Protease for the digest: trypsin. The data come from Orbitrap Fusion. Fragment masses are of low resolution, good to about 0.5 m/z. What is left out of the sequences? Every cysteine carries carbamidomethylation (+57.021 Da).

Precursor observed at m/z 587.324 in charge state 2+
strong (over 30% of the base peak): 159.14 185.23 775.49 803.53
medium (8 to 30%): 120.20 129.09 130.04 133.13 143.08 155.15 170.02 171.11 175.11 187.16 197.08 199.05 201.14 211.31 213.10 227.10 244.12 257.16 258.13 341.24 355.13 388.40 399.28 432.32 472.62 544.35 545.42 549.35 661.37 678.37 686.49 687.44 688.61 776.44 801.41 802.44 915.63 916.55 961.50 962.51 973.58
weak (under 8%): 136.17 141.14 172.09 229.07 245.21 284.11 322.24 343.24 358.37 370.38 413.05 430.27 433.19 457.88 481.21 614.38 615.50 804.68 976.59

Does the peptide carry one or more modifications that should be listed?
No, there is none to report.

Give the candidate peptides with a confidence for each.
VIWPEQVFR, 99%

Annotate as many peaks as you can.
775.49 [y6], 159.14 [imm. W], 185.23 [a2], 388.40 [y6^2], 776.44 [y6 13C], 175.11 [y1], 961.50 [y7], 549.35 [y4], 213.10 [b2], 120.20 [imm. F], 678.37 [y5], 399.28 [b3], 962.51 [y7 13C], 661.37 [y5-NH3], 322.24 [y2], 481.21 [y7^2]

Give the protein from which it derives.
Cupin 2 protein (MSMEG_4145, A0QZT7), residues 154 to 162.

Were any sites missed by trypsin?
No missed sites.